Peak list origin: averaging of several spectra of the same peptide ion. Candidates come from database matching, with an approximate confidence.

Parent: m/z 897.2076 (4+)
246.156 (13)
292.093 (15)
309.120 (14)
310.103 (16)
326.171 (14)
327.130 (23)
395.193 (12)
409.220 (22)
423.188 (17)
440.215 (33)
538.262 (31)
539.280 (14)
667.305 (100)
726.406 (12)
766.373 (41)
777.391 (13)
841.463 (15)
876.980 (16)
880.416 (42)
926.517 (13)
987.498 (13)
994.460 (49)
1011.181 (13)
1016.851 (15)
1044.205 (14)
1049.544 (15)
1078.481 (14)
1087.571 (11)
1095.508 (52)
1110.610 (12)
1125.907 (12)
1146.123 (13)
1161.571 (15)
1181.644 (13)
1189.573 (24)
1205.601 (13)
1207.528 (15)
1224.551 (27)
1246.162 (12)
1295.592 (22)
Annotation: 246.16 = y2+ +AR, 409.22 = y3+ +Y, 538.26 = y4+ +E, 667.31 = y5+ +E, 766.37 = y6+ +V, 880.42 = y7+ +N, 994.46 = y8+ +N, 1095.51 = y9+ +T, 1224.55 = y10+ +E, 1295.59 = y11+ +A, 1161.57 = y20++, 1049.54 = y29+++, 327.13 = b3+ +NPD, 440.22 = b4+ +I, 539.28 = b5+ +V, 1110.61 = b21++, 1146.12 = b22++ +A, 1181.64 = b23++ +A, 1246.16 = b24++ +E, 1016.85 = b29+++, 1078.48 = y9-NH3+, 1207.53 = y10-NH3+, 309.12 = b3-H2O+, 310.10 = b3-NH3+, 423.19 = b4-NH3+, 326.17 = internal PDI
Leading candidate: NPDIVAGVAALKDHRPYVVGFAAETNNVEEYAR
Match confidence: 90%
Calculated monoisotopic mass: 3584.8012 Da
Bonds covered: 15 of 32
From protein: Coenzyme A biosynthesis bifunctional protein CoaBC (coaBC, P0ABQ0)
Residues: 307-339
Protein's organism: Escherichia coli

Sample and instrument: Species sampled: Escherichia coli. The method of fragmentation was HCD.